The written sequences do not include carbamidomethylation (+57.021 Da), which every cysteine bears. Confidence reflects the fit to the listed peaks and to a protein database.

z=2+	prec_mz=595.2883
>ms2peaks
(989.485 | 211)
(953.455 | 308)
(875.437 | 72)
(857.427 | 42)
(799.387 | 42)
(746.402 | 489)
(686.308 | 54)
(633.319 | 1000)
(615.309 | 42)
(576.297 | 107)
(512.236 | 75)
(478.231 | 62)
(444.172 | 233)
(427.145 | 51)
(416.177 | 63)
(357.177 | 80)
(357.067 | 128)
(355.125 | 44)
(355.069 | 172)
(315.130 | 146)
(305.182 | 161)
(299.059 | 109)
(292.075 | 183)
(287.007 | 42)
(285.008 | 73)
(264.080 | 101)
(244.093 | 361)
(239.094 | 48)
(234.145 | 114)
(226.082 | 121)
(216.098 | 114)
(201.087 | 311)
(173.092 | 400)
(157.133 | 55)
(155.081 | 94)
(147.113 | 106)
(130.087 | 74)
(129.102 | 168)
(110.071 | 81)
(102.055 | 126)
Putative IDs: {"AENEIGVGDASK": "confident, 99%"}
Mass error: -0.2 ppm
Explained intensity: 73%
Organism: Danio rerio
Peaks accounted for:
147.113 y1+
234.145 y2+
305.182 y3+
576.297 y6+
633.319 y7+
746.402 y8+
875.437 y9+
989.485 y10+
201.087 b2+
315.130 b3+
444.172 b4+
129.102 y1-H2O+
130.087 y1-NH3+
615.309 y7-H2O+
857.427 y9-H2O+
427.145 b4-NH3+
173.092 a2+
416.177 a4+
216.098 EN-CO internal
226.082 EN-H2O internal
244.093 EN internal
357.177 NEI internal
102.055 imm. E

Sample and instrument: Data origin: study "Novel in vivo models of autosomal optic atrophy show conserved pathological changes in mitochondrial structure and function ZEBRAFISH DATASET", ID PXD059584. Organism(s): Danio rerio. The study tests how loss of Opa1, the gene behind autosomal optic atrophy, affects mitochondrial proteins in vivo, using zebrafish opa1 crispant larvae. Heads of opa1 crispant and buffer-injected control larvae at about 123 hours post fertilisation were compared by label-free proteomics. The peptides come from proteins digested with trypsin. Spectra were acquired on Q Exactive. The software merged each recognised isotope cluster into one peak at charge 1.